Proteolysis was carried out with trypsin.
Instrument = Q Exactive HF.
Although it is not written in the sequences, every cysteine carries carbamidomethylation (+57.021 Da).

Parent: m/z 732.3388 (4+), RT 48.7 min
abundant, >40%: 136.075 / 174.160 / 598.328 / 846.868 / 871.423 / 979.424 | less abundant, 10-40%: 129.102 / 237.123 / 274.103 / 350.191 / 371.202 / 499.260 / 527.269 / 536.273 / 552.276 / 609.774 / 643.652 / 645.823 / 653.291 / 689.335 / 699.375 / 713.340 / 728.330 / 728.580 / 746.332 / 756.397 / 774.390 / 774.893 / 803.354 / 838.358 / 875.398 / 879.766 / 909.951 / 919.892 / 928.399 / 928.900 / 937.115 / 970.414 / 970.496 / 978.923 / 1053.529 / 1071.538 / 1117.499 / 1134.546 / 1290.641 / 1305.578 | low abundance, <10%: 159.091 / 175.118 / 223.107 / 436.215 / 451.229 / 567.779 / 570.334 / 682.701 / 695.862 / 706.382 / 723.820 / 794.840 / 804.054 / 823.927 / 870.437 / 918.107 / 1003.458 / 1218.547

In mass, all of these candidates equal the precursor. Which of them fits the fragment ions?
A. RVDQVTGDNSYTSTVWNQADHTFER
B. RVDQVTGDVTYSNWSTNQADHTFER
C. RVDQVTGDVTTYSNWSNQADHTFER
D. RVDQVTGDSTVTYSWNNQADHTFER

B.

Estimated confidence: 99%
Annotated peaks: y1 175.118, y3 451.229, y4 552.276, y5 689.335, y7 875.398, y8 1003.458, y9 1117.499, y10 1218.547, y10 2+ 609.774, y11 1305.578, y11 2+ 653.291, y12 2+ 746.332, y13 2+ 803.354, y14 2+ 846.868, y15 2+ 928.399, y16 2+ 978.923, b3 371.202, b4 499.260, b5 598.328, b6 699.375, b6 2+ 350.191, b7 756.397, b8 871.423, b8 2+ 436.215, b9 970.496, b10 1071.538, b10 2+ 536.273, y13-NH3 2+ 794.840, y14-NH3 2+ 838.358, y15-NH3 2+ 919.892, y16-NH3 2+ 970.414, b10-H2O 1053.529, b10-H2O 2+ 527.269, a5 570.334, internal-TGD 274.103, Y immonium 136.075, W immonium 159.091, y15 2+ isotope 928.900, y16 2+ isotope 979.424